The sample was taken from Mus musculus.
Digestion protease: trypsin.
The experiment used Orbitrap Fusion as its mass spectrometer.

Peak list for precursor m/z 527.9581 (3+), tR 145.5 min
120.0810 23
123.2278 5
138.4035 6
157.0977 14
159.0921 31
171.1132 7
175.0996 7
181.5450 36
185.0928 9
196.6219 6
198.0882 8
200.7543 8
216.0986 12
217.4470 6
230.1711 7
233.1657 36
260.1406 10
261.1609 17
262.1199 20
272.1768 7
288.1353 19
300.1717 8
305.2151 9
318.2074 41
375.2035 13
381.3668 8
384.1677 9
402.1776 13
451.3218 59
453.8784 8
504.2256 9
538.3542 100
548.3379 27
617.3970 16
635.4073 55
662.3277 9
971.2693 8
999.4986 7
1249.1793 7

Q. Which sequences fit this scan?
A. IFNTWLGDPSK(tmtpro)
Certainty: almost certain, 99%

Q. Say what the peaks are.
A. y1 = 451.3218 | y2 = 538.3542 | y3 = 635.4073 | y3^2+ = 318.2074 | b2 = 261.1609 | b3 = 375.2035 | b5 = 662.3277 | y3-18 = 617.3970 | a2 = 233.1657 | int(PS-28) = 157.0977 | int(LG) = 171.1132 | int(PS) = 185.0928 | int(NT-18) = 198.0882 | int(NT) = 216.0986 | int(TW-28) = 260.1406 | int(FN) = 262.1199 | int(WL-28) = 272.1768 | int(TW) = 288.1353 | int(WL) = 300.1717 | int(NTW-18) = 384.1677 | int(NTW) = 402.1776 | Imm-F = 120.0810 | Imm-W = 159.0921 | cleaved tag = 305.2151

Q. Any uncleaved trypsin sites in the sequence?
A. No site was missed.